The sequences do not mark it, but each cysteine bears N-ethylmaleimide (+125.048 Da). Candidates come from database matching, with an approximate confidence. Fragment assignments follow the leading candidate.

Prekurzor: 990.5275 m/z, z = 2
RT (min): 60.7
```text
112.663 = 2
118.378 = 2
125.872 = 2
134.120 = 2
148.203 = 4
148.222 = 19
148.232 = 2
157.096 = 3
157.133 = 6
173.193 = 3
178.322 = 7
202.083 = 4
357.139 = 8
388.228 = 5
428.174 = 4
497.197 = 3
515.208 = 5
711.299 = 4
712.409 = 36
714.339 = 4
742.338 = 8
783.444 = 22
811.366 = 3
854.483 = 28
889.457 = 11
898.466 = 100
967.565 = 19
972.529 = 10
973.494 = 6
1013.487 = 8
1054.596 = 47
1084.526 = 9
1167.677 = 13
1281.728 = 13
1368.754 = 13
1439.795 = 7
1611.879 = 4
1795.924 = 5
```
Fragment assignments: 898.466 [y19^2]; 1054.596 [y11]; 712.409 [y7]; 854.483 [y9]; 783.444 [y8]; 967.565 [y10]; 1167.677 [y12]; 1368.754 [y14]; 1281.728 [y13]; 889.457 [y19-H2O^2]; 357.139 [PSGD internal]; 1013.487 [b11]; 1439.795 [y15]; 157.133 [a2]; 515.208 [PSGDAS internal]; 1795.924 [y19]; 388.228 [y4]; 428.174 [PSGDA internal]; 202.083 [SN internal]
Proposed peptide: AIPSGDASNLSLAAPQVAAAR
Confidence in the match: 99%
Precursor error: -1.6 ppm | Bonds covered: 11 of 20 | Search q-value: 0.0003 | Order not fixed by the main ion series: A1-I2, P3-D6, P15-V17, A18-R21

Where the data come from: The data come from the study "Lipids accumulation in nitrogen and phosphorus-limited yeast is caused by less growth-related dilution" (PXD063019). Species listed for the study: Yarrowia lipolytica and Rhodotorula toruloides. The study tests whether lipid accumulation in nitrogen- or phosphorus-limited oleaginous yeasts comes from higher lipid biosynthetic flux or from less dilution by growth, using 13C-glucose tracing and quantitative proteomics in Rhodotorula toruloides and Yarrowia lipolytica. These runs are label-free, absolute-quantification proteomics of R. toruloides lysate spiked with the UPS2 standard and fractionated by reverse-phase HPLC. Conditions of this sample: strain: IFO0880; material: cells; method: label-free data-dependent acquisition, Orbitrap Fusion Lumos. Digestion protease: trypsin. Fragmented using HCD.